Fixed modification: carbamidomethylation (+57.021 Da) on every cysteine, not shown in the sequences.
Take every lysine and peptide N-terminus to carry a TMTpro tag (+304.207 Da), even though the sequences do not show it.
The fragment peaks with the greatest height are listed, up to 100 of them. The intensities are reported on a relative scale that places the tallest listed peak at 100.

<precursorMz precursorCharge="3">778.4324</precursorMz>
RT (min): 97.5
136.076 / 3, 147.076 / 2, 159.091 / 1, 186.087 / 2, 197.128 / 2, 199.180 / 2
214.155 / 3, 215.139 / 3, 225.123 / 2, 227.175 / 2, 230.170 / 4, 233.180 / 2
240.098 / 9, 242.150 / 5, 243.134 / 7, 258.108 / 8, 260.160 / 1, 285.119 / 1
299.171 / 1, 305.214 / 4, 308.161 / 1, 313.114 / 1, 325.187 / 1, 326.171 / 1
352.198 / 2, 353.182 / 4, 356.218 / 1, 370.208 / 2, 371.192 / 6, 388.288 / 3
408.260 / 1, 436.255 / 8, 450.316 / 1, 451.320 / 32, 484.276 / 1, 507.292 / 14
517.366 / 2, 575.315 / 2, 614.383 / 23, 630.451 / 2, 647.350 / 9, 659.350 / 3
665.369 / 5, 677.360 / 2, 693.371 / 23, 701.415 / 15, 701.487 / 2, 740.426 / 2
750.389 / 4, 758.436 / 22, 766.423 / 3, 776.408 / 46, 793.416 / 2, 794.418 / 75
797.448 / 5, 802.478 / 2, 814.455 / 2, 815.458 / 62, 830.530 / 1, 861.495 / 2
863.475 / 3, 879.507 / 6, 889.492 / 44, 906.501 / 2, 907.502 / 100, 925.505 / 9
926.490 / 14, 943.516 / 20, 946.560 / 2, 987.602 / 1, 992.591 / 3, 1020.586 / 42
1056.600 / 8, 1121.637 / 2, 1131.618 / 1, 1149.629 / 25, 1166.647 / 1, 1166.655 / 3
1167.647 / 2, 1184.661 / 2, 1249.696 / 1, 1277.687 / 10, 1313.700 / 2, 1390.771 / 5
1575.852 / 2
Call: MAWTLIEQLQGGSYK (confidence 0.99)
Modified residues: only the fixed ones; Elemental formula: C94[13C]14H171N21[15N]4O29S; Precursor mass error: +0.3 ppm; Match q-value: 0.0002; Source protein: Gamma-aminobutyric acid type B receptor subunit 1 (Gabbr1, Q9Z0U4); Location: 533-547; Taxon: Rattus norvegicus; Precursor neutral mass: 2332.275 Da; Residues the ladder does not order: none
Peak labels: b5 = 907.502, b4 = 794.418, y5 = 815.458, b4-H2O = 776.408, b5-H2O = 889.492, b6 = 1020.586, y1 = 451.320, b7 = 1149.629, y2 = 614.383, b3 = 693.371, y4 = 758.436, y6 = 943.516, y3 = 701.415, y6-NH3 = 926.490, b2 = 507.292, b8 = 1277.687, y6-H2O = 925.505, internal EQ-H2O = 240.098, y7 = 1056.600, b1 = 436.255, internal EQ = 258.108, internal IE = 243.134, a5 = 879.507, internal IEQ = 371.192, internal QL = 242.150, b9 = 1390.771, y5-H2O = 797.448, whole tag = 305.214, internal IEQ-H2O = 353.182, internal TL = 215.139, immonium Y = 136.076, a4 = 766.423, a6 = 992.591, internal QL-CO = 214.155, internal LI-CO = 199.180, internal TL-H2O = 197.128, internal LI = 227.175, b11 = 1575.852, internal IE-H2O = 225.123, y9 = 1313.700, internal QG = 186.087, a7 = 1121.637, internal QLQ = 370.208, y8 = 1184.661, y4-H2O = 740.426, a1 = 408.260, internal LIE = 356.218, b7-H2O = 1131.618, a8 = 1249.696, immonium W = 159.091, internal LIEQ = 484.276, internal LQG = 299.171, y8-H2O = 1166.647

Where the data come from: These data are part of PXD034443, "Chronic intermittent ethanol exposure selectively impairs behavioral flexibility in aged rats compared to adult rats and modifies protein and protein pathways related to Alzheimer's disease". The sample was taken from Rattus norvegicus. The digesting enzyme was trypsin. The peptides were measured on Q Exactive HF.